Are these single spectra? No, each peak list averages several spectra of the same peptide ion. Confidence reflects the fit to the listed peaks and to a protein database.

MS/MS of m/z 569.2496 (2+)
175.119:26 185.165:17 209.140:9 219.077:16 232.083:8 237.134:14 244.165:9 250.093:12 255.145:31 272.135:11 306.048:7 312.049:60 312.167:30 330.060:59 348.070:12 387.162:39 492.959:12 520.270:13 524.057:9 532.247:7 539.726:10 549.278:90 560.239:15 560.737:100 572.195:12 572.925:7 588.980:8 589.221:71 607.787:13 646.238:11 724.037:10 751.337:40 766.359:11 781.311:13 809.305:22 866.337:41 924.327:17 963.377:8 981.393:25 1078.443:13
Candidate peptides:
#1 RDDSDGYGPR | very strong
PTMs: none; Cleavages seen: 7 of 9; Protein: Protein YdcF (ydcF, P34209)
Annotation:
- y1, 175.119
- y2-NH3, 255.145
- b2, 272.135
- y3-NH3, 312.167
- b3, 387.162
- y5-NH3, 532.247
- y5, 549.278
- precursor-H2O 2+, 560.239
- precursor-NH3 2+, 560.737
- b5-NH3, 572.195
- b5, 589.221
- b6, 646.238
- y7, 751.337
- a7, 781.311
- b7, 809.305
- b9, 963.377
- y9, 981.393

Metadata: The sample material stems from Escherichia coli. MS/MS fragmentation: HCD.